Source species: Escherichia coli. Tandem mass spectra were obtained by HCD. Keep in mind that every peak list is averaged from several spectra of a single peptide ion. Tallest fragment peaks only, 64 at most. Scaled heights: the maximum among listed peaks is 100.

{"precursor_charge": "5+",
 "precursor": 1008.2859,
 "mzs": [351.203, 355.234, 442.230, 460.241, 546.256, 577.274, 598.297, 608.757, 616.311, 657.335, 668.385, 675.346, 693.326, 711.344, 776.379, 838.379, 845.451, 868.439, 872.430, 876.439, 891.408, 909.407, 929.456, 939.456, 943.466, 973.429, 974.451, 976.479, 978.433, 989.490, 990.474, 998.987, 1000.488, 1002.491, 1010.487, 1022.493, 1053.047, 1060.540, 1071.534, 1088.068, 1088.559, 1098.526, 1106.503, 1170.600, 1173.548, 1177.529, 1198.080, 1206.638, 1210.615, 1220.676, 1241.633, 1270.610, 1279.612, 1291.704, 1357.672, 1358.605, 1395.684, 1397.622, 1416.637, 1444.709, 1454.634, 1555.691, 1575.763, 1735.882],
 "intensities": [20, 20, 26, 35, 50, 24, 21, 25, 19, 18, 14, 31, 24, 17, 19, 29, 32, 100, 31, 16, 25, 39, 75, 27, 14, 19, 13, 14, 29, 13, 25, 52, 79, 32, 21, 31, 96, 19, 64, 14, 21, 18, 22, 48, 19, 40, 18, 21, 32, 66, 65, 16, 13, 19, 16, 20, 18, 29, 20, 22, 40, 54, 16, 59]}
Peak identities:
- y6, 668.385
- y12, 1220.676
- y13, 1291.704
- y17, 1735.882
- y17²⁺, 868.439
- y22²⁺, 1088.068
- b7, 616.311
- b10, 943.466
- b11, 1071.534
- b13, 1270.610
- b16, 1575.763
- b7-H2O, 598.297
- b14-NH3, 1416.637
- y22²⁺ iso1, 1088.559
Plausible peptides: {"AAPAASFPVMQQAYAAPM(+15.99)M(+15.99)QQPAQSN(+0.98)AAAPATVPSMEAPAAAEISGHIVR": "weak, 55%"}